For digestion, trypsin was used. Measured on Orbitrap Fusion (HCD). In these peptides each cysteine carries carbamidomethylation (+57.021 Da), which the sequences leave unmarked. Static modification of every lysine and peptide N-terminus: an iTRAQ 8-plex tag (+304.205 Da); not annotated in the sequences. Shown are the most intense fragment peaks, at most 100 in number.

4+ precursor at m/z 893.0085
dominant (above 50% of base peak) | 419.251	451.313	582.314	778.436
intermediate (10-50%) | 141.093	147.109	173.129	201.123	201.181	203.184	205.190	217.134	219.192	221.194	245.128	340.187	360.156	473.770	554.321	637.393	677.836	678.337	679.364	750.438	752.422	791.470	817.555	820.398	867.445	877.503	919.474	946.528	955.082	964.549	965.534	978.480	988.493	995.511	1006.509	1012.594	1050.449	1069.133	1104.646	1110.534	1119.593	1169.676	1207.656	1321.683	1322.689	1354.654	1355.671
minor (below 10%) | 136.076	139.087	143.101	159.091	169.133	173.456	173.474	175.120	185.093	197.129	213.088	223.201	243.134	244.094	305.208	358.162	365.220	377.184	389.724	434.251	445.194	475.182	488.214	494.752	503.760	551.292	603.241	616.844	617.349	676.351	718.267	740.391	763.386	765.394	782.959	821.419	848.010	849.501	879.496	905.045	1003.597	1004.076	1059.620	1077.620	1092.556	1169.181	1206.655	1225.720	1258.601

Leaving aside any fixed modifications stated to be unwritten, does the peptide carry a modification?
No, none to report.

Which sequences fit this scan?
EGNASGVSLLEALDTILPPTRPTDKPLR
Certainty: very high

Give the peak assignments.
175.120  y1
817.555  y4
791.470  y11^2
848.010  y12^2
955.082  y14^2
1012.594  y15^2
1069.133  y16^2
1104.646  y17^2
1169.181  y18^2
1225.720  y19^2
434.251  b1
676.351  b4
763.386  b5
820.398  b6
919.474  b7
1006.509  b8
1119.593  b9
782.959  y11-17^2
1003.597  y15-18^2
1004.076  y15-17^2
988.493  b8-18
1169.676  y18^2 13C

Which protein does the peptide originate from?
Eukaryotic translation elongation factor 1 alpha 2 (EEF1A2, A0A8D0T428), residues 405 to 432 (other genes whose proteins hold it: 1).